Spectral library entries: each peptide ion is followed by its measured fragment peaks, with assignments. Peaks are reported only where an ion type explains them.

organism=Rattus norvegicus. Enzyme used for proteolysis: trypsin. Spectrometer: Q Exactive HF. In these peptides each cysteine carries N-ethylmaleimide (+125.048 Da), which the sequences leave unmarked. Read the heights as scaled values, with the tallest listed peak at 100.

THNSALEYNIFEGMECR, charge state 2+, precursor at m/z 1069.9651
175.119 = 19 "y1"
211.119 = 10 "a2"
239.113 = 100 "b2"
254.149 = 9 "SAL-H2O internal"
272.160 = 8 "SAL internal"
353.155 = 25 "b3"
403.174 = 10 "y2"
440.187 = 14 "b4"
493.215 = 21 "b5-H2O"
511.226 = 20 "b5"
624.306 = 24 "b6"
720.271 = 27 "y5"
753.350 = 19 "b7"
849.316 = 15 "y6"
996.385 = 29 "y7"
1030.460 = 11 "b9"
1223.498 = 23 "y9"
1386.580 = 42 "y10"
1515.616 = 42 "y11"
1628.702 = 46 "y12"
1699.749 = 15 "y13"
1786.777 = 29 "y14"
1900.834 = 50 "y15"
Assignment confidence: 0.99